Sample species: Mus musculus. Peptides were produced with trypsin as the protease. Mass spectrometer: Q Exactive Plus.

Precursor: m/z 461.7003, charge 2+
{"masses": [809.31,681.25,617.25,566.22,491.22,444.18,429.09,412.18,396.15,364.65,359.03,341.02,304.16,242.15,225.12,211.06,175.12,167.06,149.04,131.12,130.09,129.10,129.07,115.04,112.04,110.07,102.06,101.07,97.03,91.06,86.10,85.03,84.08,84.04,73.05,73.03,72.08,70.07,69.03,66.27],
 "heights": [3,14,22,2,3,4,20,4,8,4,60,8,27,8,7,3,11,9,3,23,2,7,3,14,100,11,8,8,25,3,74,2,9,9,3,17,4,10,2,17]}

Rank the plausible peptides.
1) LQDM[Oxidation]DER, probability 0.99

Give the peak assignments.
* 84.04 = E-H2O immonium
* 86.10 = L/I immonium
* 101.07 = Q immonium
* 102.06 = E immonium
* 175.12 = y1
* 225.12 = b2-NH3
* 242.15 = b2
* 304.16 = y2
* 396.15 = y6-H2O 2+
* 566.22 = y4
* 617.25 = y5-CH4SO
* 681.25 = y5
* 809.31 = y6

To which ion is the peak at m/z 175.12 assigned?
Assignment for m/z 175.12: y1, i.e. the last residue (R), charge 1+.

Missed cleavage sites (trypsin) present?
No missed sites.

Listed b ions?
b2.